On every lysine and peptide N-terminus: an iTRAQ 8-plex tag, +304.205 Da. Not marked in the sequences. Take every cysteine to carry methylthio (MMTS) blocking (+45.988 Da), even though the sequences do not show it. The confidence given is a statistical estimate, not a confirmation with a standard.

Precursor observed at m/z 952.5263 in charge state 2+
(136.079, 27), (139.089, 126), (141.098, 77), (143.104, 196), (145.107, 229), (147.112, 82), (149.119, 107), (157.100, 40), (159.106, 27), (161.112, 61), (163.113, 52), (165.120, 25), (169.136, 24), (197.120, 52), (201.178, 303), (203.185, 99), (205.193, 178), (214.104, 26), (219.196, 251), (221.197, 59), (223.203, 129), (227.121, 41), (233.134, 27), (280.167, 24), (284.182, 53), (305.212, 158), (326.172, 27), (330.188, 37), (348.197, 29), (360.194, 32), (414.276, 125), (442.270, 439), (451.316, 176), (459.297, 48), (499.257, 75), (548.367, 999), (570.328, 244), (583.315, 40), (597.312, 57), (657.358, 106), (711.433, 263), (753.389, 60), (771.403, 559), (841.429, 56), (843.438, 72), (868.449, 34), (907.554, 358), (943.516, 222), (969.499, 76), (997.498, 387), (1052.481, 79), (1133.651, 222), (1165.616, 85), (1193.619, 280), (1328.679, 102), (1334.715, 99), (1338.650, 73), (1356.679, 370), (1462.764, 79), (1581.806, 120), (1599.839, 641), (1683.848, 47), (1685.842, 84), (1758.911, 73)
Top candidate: HQSNPEPVYPK
Estimated confidence: 99%
Lower-ranked matches: none found
Modifications: only the fixed ones
Formula: C72[13C]14H134N22[15N]2O24
Mass error: -1.7 ppm
Matched intensity: 59%
Bond coverage: 9 of 10
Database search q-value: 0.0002
Neutral mass: 1903.038 Da
Peak labels: 305.212: cleaved tag, 326.172: EPV internal, 414.276: a1, 442.270: b1, 451.316: y1, 499.257: b6++, 548.367: y2, 570.328: b2, 597.312: b8++, 657.358: b3, 711.433: y3, 753.389: b4-H2O, 771.403: b4, 868.449: b5, 907.554: y5, 943.516: p-H2O++, 969.499: a6, 997.498: b6, 1133.651: y7, 1165.616: a8, 1193.619: b8, 1328.679: a9, 1334.715: y9, 1356.679: b9

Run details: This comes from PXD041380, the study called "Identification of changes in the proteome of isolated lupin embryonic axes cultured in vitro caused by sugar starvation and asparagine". Species listed for the study: Lupinus albus and Lupinus mutabilis. Protease for the digest: trypsin. For these measurements the instrument was Q Exactive.